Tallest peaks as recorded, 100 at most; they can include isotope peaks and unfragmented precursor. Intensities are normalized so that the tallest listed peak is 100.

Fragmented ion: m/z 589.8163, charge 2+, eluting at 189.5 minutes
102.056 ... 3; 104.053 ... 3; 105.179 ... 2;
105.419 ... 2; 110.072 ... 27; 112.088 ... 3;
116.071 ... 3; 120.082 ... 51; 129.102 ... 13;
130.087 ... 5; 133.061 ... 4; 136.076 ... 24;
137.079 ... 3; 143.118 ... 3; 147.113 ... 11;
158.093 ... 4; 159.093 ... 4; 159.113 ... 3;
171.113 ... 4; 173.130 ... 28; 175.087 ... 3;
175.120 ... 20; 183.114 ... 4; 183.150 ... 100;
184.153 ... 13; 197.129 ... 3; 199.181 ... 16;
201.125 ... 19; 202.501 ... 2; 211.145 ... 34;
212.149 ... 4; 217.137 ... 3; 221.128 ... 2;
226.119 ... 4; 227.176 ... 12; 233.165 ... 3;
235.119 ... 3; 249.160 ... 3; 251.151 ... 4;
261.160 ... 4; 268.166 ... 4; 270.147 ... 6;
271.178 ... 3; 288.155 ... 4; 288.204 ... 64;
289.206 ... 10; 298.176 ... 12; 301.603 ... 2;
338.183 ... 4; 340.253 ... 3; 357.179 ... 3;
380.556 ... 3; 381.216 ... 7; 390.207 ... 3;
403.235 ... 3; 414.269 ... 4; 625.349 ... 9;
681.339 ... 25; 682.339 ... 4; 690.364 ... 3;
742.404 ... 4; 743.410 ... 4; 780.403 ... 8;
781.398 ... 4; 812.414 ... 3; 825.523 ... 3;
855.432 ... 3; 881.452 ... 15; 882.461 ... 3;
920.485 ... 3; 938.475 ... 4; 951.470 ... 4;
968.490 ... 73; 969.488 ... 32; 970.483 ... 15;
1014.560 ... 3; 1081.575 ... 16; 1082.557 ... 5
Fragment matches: y1 +R (175.120), y2 +L (288.204), y3 +N[Deamidated] (403.235), y5 +FM (681.339), y6 +V (780.403), y7 +T (881.452), y8 +S (968.490), y9 +L (1081.575), b2 +PL (211.145), b3 +S (298.176), y1-NH3 (158.093), y2-NH3 (271.178), y8-NH3 (951.470), b4-H2O (381.216), a2 (183.150), internal LS-CO (173.130), internal LS-H2O (183.114), internal LS (201.125), internal STV-H2O (270.147), internal STV (288.155), imm(M) (104.053), imm(R-NH3) (112.088), imm(F) (120.082), a2 M+1 (184.153), b2 M+1 (212.149), y2 M+1 (289.206), y5 M+1 (682.339), y7 M+1 (882.461), y8 M+1 (969.488), y8 M+2 (970.483)
Candidate: PLSTVFMN[Deamidated]LR
Conf.: 0.99
Other contenders: none close
Theoretical neutral mass: 1177.6165 Da; Precursor error: +1.3 ppm; Intensity explained: 70%; Protein: Ubiquitin-like protein ISG15 (ISG15, P05161); Residues: 144-153; Neutral mass: 1177.618 Da; Residues whose order the peaks leave open: F6-M7

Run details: Sample source (organism): Homo sapiens. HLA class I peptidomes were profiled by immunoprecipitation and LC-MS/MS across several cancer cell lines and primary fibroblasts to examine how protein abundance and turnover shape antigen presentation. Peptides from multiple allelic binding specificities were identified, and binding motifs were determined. Sample conditions: material: cells; extract: HLA class I bound peptides (immunoprecipitation); fraction: SCX fraction 3. Note that fragmentation was by HCD.